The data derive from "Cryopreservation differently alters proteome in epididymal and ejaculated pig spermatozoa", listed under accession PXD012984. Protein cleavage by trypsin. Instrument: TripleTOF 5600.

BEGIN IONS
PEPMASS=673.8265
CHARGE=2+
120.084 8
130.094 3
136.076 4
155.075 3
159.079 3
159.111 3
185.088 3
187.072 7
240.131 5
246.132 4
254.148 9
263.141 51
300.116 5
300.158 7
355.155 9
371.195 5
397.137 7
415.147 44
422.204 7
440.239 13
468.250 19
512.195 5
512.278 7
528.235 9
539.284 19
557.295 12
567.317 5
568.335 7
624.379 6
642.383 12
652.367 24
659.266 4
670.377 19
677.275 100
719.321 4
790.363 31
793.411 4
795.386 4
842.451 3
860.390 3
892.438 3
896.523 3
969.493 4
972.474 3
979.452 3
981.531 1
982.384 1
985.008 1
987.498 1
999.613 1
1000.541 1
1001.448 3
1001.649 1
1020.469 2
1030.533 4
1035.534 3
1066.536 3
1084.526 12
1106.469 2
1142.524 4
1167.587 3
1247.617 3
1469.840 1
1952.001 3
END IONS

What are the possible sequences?
EGLASVLPSDDPF
Confidence: 0.99

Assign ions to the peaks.
263.141 = y2; 677.275 = y6; 790.363 = y7; 187.072 = b2; 300.158 = b3; 371.195 = b4; 557.295 = b6; 670.377 = b7; 969.493 = b10; 1084.526 = b11; 659.266 = y6-H2O; 539.284 = b6-H2O; 652.367 = b7-H2O; 159.079 = a2; 642.383 = a7; 415.147 = int(PSDD); 120.084 = immonium F

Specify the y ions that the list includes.
y2, y6 and y7.